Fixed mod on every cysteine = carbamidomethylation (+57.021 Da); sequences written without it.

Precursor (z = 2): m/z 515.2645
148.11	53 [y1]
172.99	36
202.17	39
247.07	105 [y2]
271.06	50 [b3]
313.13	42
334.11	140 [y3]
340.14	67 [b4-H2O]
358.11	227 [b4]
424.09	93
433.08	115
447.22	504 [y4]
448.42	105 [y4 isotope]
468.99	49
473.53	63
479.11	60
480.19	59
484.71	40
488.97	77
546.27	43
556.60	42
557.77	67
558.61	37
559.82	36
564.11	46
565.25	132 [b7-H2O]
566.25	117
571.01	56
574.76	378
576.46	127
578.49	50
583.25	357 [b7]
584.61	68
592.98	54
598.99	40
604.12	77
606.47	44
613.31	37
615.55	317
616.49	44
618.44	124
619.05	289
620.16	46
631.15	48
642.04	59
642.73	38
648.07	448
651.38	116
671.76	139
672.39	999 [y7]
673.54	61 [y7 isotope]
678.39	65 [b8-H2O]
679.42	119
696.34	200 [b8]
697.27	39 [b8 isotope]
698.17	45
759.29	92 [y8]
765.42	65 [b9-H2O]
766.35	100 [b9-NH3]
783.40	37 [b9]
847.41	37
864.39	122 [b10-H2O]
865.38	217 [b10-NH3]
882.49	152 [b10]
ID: GVNSPGALSVE
Est. probability: 99%
PTMs: none
Precursor mass error: +0.6 ppm
Bond coverage: 6 of 10
Protein's organism: Schizosaccharomyces pombe

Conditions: Organism: Schizosaccharomyces pombe OY26. The study compares proteases alternative to trypsin (elastase, AspN, GluC, chymotrypsin, proteinase K), alone or in sequential digestion with trypsin, for protein identification and sequence coverage in fission yeast whole cell lysates. The runs deposited here are replicate digests of one lysate with AspN or GluC. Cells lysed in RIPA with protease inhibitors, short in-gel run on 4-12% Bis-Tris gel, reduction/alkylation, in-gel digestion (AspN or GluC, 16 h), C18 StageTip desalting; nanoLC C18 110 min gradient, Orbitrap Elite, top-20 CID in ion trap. Experimental condition: strain: oy26; material: whole cell lysate; extract: in-gel digest with GluC. The protease used was Glu-C. Peptides were fragmented with CID and the spectra were recorded on LTQ Orbitrap Elite. MS2 resolution: low (0.5 m/z tolerance).